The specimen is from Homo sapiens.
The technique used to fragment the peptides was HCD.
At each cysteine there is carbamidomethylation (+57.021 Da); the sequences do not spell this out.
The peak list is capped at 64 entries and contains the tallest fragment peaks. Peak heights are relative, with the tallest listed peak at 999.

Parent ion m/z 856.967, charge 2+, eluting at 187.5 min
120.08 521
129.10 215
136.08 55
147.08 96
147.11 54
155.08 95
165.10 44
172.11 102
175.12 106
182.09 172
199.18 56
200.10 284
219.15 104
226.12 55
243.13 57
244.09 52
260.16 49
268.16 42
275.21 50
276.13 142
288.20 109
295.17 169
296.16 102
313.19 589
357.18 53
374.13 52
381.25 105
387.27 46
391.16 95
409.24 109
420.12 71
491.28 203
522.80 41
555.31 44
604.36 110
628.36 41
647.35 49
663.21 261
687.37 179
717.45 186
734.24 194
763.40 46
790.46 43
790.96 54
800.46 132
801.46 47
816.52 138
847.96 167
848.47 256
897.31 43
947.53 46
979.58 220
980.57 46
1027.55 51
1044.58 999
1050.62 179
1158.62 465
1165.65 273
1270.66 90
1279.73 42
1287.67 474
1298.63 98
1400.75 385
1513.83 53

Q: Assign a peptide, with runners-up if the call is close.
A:
  QAIIENPFLNGEVIR (confidence 99%)

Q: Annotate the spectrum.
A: 175.12 y1, 288.20 y2, 387.27 y3, 687.37 y6, 800.46 y7, 947.53 y8, 1044.58 y9, 522.80 y9²⁺, 1158.62 y10, 1287.67 y11, 1400.75 y12, 1513.83 y13, 200.10 b2, 313.19 b3, 555.31 b5, 1027.55 y9-NH3, 182.09 b2-H2O, 295.17 b3-H2O, 296.16 b3-NH3, 409.24 b4-NH3, 172.11 a2, 847.96 parent-H2O²⁺, 243.13 int. IE, 244.09 int. EN, 357.18 int. IEN, 120.08 immonium F, 848.47 parent-H2O²⁺+i

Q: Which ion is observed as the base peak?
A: The signal at m/z 1044.58 is annotated y9: the last 9 residues (PFLNGEVIR), charge 1+.

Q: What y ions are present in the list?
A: y1, y2, y3, y6, y7, y8, y9, y10, y11, y12 and y13.

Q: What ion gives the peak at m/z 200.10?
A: The ion b2 gives the peak at m/z 200.10; it corresponds to the first 2 residues (QA), charge 1+.

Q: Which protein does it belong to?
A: 3-hydroxyacyl-CoA dehydrogenase type-2 (HSD17B10, Q99714), residues 238 to 252.